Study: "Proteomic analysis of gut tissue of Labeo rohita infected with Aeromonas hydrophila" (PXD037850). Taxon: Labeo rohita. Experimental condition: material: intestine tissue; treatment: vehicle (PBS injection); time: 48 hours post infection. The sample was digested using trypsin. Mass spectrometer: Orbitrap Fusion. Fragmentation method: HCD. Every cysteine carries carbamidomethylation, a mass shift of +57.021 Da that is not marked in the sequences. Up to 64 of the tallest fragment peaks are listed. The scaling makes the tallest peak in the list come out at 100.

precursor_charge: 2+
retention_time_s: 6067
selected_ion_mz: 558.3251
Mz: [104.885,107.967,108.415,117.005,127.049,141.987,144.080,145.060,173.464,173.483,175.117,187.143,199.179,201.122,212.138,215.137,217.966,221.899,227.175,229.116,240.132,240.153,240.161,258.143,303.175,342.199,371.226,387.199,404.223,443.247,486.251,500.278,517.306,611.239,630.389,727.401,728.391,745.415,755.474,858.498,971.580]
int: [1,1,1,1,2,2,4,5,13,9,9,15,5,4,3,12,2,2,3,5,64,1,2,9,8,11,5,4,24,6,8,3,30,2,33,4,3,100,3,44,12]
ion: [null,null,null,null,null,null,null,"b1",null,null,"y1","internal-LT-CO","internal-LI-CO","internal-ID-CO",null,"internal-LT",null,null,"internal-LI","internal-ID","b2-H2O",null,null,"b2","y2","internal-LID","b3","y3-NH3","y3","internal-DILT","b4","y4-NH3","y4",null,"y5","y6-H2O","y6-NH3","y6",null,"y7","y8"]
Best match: (+43.01)-TLIDILTQR
Confidence in the match: fairly high
Other contenders: none
Elemental formula: C48H86N14O16
Error: +0.9 ppm
Measured neutral mass: 1114.636 Da